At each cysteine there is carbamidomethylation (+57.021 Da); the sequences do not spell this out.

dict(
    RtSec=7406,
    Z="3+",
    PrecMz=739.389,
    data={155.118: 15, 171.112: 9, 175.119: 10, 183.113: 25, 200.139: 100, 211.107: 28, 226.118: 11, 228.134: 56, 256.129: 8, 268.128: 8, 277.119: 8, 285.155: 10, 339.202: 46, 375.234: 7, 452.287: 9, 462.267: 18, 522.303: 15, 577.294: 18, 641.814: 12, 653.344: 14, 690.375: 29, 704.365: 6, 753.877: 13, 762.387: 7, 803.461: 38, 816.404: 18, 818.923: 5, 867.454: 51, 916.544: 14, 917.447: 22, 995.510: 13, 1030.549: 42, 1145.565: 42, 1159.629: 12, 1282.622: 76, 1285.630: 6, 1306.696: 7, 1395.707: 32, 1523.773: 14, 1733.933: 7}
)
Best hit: NLGPTPIQIHDLTYMFLSR - 99%
PTMs: none
Elemental formula: C101H158N26O28S
Matched intensity: 70%
Bond coverage: 14 of 18
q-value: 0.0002
Neutral mass: 2215.145 Da
Peptide ends: one end was not made by the enzyme
Assigned peaks: {"int LG": 171.112, "y1": 175.119, "a2": 200.139, "b2-NH3": 211.107, "b2": 228.134, "int GPT": 256.129, "b3-NH3": 268.128, "b3": 285.155, "int PIQ": 339.202, "y3": 375.234, "int PIQI": 452.287, "y4": 522.303, "y10(2+)": 641.814, "y5": 653.344, "y12-NH3(2+)": 753.877, "y12(2+)": 762.387, "y6": 816.404, "y13(2+)": 818.923, "y14(2+)": 867.454, "y7": 917.447, "y9": 1145.565, "y10": 1282.622, "y11": 1395.707, "y12": 1523.773}

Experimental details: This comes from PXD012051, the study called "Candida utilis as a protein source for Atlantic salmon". Species of origin: Salmo salar. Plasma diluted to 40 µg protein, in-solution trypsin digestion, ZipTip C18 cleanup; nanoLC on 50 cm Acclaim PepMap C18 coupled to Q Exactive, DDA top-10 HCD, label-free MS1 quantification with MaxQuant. The sample: material: blood plasma. Protease: trypsin. The spectra were recorded on Q Exactive.